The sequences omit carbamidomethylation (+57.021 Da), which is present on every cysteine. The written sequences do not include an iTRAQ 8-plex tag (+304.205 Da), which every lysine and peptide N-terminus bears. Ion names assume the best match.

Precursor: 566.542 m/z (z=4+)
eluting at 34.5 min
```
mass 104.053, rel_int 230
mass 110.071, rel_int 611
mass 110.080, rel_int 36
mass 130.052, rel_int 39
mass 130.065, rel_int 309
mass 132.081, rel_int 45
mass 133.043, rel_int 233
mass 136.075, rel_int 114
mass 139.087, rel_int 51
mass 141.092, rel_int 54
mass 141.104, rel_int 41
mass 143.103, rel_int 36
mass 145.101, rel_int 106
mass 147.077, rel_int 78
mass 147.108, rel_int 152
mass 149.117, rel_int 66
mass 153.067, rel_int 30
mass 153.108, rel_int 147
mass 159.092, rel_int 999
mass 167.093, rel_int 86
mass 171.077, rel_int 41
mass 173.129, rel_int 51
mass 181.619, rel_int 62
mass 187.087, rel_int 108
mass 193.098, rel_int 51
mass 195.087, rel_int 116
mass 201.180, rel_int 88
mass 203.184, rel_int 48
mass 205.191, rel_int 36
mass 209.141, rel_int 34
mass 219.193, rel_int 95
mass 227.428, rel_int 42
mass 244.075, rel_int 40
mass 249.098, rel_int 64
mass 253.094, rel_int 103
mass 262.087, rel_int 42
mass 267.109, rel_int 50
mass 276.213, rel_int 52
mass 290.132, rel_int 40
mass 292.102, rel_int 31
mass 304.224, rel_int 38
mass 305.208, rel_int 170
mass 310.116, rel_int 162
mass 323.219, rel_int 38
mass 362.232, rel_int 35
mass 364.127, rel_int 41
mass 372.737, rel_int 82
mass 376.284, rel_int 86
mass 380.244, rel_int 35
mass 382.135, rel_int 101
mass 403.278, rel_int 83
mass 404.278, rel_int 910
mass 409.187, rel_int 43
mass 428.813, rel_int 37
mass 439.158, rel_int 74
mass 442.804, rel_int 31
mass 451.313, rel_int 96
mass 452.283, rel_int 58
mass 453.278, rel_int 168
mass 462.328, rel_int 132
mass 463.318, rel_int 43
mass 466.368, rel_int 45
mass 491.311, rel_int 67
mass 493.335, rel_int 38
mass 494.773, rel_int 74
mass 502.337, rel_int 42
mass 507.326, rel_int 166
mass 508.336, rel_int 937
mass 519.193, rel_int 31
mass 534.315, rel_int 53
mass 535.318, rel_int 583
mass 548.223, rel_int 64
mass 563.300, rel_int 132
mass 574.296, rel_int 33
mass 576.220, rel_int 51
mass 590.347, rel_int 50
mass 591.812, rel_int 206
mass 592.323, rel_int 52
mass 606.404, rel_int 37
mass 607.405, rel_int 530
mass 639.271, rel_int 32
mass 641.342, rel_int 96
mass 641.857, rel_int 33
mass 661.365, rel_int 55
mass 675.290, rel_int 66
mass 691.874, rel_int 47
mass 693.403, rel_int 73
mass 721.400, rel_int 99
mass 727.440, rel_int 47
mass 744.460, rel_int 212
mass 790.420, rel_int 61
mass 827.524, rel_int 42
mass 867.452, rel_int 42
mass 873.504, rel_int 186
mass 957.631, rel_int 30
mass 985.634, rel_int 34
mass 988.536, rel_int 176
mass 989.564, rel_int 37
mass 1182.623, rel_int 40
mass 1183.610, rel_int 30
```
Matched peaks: nothing assigned
Likeliest peptide: not identified
Precursor neutral mass: 2262.139 Da

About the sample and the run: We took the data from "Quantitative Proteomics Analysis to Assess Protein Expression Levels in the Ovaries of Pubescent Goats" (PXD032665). Derived from Capra hircus. For digestion, trypsin was used. Instrument used: Q Exactive HF.